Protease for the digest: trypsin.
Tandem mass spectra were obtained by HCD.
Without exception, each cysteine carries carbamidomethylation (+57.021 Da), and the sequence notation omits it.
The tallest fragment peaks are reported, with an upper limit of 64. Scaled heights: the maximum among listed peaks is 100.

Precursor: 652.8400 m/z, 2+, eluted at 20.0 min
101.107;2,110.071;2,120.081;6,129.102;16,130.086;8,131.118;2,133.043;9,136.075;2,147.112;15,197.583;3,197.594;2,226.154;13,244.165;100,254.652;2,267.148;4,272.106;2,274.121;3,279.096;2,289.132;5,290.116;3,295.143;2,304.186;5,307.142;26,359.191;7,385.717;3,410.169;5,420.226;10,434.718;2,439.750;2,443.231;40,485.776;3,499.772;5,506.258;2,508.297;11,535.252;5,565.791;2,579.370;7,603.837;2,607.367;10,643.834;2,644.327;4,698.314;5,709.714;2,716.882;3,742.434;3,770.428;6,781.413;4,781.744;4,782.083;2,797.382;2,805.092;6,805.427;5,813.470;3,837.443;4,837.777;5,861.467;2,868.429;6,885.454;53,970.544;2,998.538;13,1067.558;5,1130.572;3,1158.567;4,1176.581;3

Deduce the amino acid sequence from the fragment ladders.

The precursor ion (m/z 652.8400, charge 2+) has a neutral mass of 1303.665 Da.

y ions in order from the C-terminus, measured from water plus a proton (19.018):
y1 147.112: +128.094 = K
y2 307.142: +160.030 = C(+57.02)
y3 420.226: +113.084 = L/I
y4 535.252: +115.026 = D
y5 698.314: +163.062 = Y
y6 797.382: +99.068 = V
Subtract the last y ion from the whole peptide (MH+): 507.29 = a gap that this step does not resolve

Stepping through the b ions from the N-terminus, beginning from a proton (1.007):
b? 508.297: +507.290 = a gap that this step does not resolve
b? 607.367: +99.070 = V
b? 770.428: +163.061 = Y
b? 885.454: +115.026 = D
b? 998.538: +113.084 = L/I
b? 1158.567: +160.029 = C(+57.02)
Beyond the last b ion, up to the whole peptide (MH+, less water): 128.10 = K

Sequence with mass gaps: (507.290 Da)VYDLCK. Mass does not tell L from I, so L stands for either.

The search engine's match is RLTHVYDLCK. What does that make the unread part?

RLTH weighs 507.292, for the gap of 507.290.
Total: 1303.671 Da calculated, 1303.665 Da from the precursor.

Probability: 0.99
Peak annotations: 101.107: imm(K) | 110.071: imm(H) | 129.102: y1-H2O | 130.086: y1-NH3 | 133.043: imm(C(cam)) | 136.075: imm(Y) | 147.112: y1 | 274.121: internal-LC | 279.096: internal-YD | 289.132: y2-H2O | 290.116: y2-NH3 | 304.186: b5 2+ | 307.142: y2 | 385.717: b6 2+ | 420.226: y3 | 434.718: b7-NH3 2+ | 443.231: b7 2+ | 499.772: b8 2+ | 508.297: b4 | 535.252: y4 | 579.370: a5 | 607.367: b5 | 643.834: precursor-H2O 2+ | 644.327: precursor-NH3 2+ | 698.314: y5 | 742.434: a6 | 770.428: b6 | 797.382: y6 | 868.429: b7-NH3 | 885.454: b7 | 970.544: a8 | 998.538: b8 | 1130.572: a9 | 1158.567: b9